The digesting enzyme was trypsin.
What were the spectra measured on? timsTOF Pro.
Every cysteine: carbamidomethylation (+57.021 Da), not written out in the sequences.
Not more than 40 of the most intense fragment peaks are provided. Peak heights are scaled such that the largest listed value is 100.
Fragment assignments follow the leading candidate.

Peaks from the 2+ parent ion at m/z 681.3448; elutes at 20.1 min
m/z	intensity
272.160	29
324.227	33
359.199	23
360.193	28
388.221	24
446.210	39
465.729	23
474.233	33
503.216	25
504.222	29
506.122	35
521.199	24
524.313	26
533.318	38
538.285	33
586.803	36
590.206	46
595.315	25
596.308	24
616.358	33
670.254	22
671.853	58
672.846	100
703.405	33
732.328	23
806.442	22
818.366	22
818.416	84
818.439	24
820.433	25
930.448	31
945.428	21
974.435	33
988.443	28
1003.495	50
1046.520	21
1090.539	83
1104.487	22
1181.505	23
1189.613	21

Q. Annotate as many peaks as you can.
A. 616.358 is y6; 703.405 is y7 +S; 818.416 is y8 +D; 1003.495 is y10 +GQ; 1090.539 is y11 +S; 1189.613 is y12 +V; 595.315 is y12^2; 272.160 is b3 +TAV; 359.199 is b4 +S; 974.435 is b10; 586.803 is y12-NH3^2; 672.846 is precursor-NH3^2

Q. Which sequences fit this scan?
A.
* TAVSGQDSDLAAVK (prob. 90%)

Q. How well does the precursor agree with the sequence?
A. Expected m/z 681.3490; deviation -6.1 ppm.

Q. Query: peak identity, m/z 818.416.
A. m/z 818.416 is assigned as y8, that is, the last 8 residues (DSDLAAVK), charge 1+.

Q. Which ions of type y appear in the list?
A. y6, y7, y8, y10, y11 and y12.

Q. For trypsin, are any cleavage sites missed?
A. The peptide contains none.